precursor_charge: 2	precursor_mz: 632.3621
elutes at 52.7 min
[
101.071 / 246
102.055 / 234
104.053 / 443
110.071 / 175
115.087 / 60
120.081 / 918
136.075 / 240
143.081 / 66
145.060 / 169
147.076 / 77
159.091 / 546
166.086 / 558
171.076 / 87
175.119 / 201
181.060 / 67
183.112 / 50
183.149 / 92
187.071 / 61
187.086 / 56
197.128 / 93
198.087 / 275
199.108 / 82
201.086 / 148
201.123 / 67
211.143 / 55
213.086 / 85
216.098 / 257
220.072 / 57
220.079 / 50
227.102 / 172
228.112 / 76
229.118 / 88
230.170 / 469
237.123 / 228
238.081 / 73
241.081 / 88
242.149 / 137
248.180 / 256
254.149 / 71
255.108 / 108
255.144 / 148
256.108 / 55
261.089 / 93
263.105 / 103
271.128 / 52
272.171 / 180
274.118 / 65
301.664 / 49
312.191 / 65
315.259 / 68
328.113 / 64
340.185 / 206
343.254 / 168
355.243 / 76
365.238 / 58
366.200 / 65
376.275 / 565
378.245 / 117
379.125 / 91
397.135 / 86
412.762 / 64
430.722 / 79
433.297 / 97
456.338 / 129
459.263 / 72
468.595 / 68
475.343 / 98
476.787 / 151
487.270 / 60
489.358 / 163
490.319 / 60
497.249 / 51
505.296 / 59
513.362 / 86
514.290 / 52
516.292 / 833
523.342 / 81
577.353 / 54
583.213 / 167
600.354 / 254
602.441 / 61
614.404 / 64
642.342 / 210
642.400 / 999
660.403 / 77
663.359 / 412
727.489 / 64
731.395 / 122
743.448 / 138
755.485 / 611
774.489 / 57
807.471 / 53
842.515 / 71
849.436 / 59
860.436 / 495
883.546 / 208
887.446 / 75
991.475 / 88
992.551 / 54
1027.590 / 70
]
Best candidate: [+229.1629]-ILGEIQSGAF
Match probability: 0.99
PTMs: a TMT 6/10/11-plex tag on the N-terminus | Cleavages seen: 8 of 9 | Protein's organism: Oceanidesulfovibrio marinus | Precursor neutral mass: 1262.710 Da | Termini: one end was not made by the enzyme | Order not fixed by the main ion series: S7-G8
Annotated peaks:
y1: 166.086
y2: 237.123
b1: 343.254
b2: 456.338
b3: 513.362
b4: 642.400
b5: 755.485
b6: 883.546
b8: 1027.590
a1: 315.259
a4: 614.404
a5: 727.489
internal SGA-18: 198.087
internal SGA: 216.098
immonium Q: 101.071
immonium E: 102.055
immonium F: 120.081
cleaved tag: 230.170

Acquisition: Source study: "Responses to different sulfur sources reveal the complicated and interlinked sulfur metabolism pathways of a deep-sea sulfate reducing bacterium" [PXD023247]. Sample source (organism): Oceanidesulfovibrio marinus. The sample: run type: fraction series; strain: CS1; material: cells. Digestion: trypsin. Spectra were recorded on Q Exactive Plus using HCD fragmentation.